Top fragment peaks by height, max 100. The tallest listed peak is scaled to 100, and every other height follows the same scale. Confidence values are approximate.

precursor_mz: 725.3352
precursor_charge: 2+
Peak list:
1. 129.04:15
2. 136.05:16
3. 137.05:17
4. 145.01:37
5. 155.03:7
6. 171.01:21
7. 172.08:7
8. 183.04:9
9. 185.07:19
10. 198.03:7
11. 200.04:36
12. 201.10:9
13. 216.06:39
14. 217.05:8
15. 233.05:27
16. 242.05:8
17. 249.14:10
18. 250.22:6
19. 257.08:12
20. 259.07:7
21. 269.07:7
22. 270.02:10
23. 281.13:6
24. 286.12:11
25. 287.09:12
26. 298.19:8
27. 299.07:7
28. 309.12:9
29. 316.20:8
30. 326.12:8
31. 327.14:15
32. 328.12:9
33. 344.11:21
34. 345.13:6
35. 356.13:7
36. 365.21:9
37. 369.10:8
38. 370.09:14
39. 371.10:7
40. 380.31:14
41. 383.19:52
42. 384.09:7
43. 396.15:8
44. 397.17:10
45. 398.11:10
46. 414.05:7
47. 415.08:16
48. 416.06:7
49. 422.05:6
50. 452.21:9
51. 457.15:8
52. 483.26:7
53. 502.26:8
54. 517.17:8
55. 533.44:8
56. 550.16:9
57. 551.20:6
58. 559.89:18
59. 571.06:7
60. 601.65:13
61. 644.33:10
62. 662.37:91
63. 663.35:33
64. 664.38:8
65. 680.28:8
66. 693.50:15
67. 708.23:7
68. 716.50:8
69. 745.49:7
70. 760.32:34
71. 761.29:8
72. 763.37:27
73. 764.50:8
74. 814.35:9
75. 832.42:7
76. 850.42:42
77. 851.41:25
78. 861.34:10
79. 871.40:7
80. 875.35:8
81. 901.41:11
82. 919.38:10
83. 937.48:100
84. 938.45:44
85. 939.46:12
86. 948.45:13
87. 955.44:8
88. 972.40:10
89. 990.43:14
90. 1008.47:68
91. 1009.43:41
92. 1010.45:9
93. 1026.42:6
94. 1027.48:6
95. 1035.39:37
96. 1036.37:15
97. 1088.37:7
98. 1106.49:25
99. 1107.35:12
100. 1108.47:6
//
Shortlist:
1) SGAQASSTPLS(ph)PTR(+10) - secure
Chemical formula: C49[13C]6H95N14[15N]4O25P
Error: +1.5 ppm
Matched intensity: 58%
Protein: Prelamin-A/C (LMNA, P02545)
Protein's organism: Homo sapiens
Precursor neutral mass: 1448.656 Da
Order not fixed by the main ion series: S1-G2, P9-L10
Fragment annotation:
145.01 → b2
185.07 → y1
198.03 → b3-18
216.06 → b3
269.07 → y2-17
286.12 → y2
316.20 → a4
326.12 → b4-18
327.14 → b4-17
344.11 → b4
365.21 → y3-18
383.19 → y3
384.09 → y3 M+1
397.17 → b5-18
415.08 → b5
452.21 → y4-98
502.26 → b6
550.16 → y4
662.37 → y6-98
716.50 → p-18(2+)
760.32 → y6
761.29 → y6 M+1
763.37 → y7-98
764.50 → y7-98 M+1
850.42 → y8-98
851.41 → y8-98 M+1
861.34 → y7
937.48 → y9-98
938.45 → y9-98 M+1
948.45 → y8
1008.47 → y10-98
1009.43 → y10-98 M+1
1035.39 → y9
1036.37 → y9 M+1
1088.37 → y10-18
1106.49 → y10
1107.35 → y10 M+1

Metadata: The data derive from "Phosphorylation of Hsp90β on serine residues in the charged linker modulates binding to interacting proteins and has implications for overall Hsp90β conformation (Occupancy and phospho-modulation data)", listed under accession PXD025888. Sample species: Homo sapiens. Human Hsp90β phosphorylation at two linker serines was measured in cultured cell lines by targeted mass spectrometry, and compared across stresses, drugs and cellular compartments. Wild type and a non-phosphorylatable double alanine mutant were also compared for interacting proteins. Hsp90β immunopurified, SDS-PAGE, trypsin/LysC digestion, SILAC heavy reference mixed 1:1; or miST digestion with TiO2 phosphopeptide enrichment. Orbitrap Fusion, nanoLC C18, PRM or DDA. Data were collected on Orbitrap Fusion. The fragment scans are low resolution (about ±0.5 m/z).